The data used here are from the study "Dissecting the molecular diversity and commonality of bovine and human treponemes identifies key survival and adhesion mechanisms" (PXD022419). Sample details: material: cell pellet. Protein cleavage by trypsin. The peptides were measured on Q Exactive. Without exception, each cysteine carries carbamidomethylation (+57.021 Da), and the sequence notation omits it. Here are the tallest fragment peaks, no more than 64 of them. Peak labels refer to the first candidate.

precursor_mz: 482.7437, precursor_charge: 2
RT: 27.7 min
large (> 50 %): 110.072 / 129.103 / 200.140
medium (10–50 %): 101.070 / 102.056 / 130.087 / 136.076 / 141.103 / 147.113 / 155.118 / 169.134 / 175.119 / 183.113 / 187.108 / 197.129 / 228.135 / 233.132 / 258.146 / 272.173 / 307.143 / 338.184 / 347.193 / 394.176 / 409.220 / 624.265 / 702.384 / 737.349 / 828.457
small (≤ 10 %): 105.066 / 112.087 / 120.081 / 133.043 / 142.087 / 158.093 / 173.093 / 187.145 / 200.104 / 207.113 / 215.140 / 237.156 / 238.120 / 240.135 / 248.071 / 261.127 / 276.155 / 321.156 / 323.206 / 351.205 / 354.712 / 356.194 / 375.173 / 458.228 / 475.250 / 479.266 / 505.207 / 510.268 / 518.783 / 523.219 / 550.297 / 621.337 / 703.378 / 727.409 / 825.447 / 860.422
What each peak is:
147.113: y1 +K
307.143: y2 +C
394.176: y3 +S
523.219: y4 +E
624.265: y5 +T
737.349: y6 +L
228.135: b2 +NI
129.103: y1-H2O
130.087: y1-NH3
505.207: y4-H2O
323.206: b3-H2O
200.140: a2
102.056: imm E
133.043: imm C(cam)
Top hit: NILTESCK
Match probability: 0.99
Chemical formula: C39H69N11O15S; Theoretical neutral mass: 963.4695 Da; Error: +3.4 ppm; Bond coverage: 6 of 7; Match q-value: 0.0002; Protein match: Lipoprotein (HMPREF9195_00549, A0AA87NTJ2); Residues whose order the peaks leave open: N1-I2